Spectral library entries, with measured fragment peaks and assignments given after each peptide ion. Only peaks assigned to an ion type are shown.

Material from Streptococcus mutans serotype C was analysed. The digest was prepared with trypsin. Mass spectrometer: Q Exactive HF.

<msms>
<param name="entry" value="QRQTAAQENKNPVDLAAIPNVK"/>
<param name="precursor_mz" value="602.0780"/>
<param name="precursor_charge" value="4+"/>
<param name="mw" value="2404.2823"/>
<mzs>184.109 185.128 200.103 201.123 212.103 229.119 243.144 246.181 248.634 285.166 293.158 300.155 311.171 312.153 325.187 328.678 343.197 357.187 360.224 371.191 413.226 426.197 439.265 440.251 457.277 514.272 568.286 569.784 570.362 578.297 585.310 626.312 626.809 628.349 635.317 641.398 656.344 712.435 733.370 782.381 784.411 790.893 825.530 913.452 940.544 1027.488 1136.659 1155.577 1269.634 1270.642</mzs>
<intensities>2 3 2 6 21 3 3 7 2 4 4 7 18 11 2 3 3 2 5 7 3 4 2 5 100 6 2 3 12 10 15 16 25 4 51 28 17 23 2 7 9 18 5 7 25 9 2 5 2 2</intensities>
<ann>"int(NP-CO)" "int(LA)" "int(AQ)" "int(DL-CO)" "int(NP)" "int(DL)" "int(NK)" "y2" "b4-H2O^2+" "b2" "b5^2+" "int(DLA)" "int(NPV)" "int(PVD)" "int(IPN)" "b6^2+" "y3-NH3" "int(NKN)" "y3" "int(DLAA)" "b3" "int(NPVD)" "y4-H2O" "y4-NH3" "y4" "b4" "b5-NH3" "b10-NH3^2+" "y5" "b10^2+" "b5" "b11-H2O^2+" "b11-NH3^2+" "a6" "b11^2+" "y6" "b6" "y7" "b13^2+" "b14-NH3^2+" "b7" "b14^2+" "y8" "b8" "y9" "b9" "y11" "b10" "b11" "b11 isotope"</ann>
</msms>
Certainty: 95%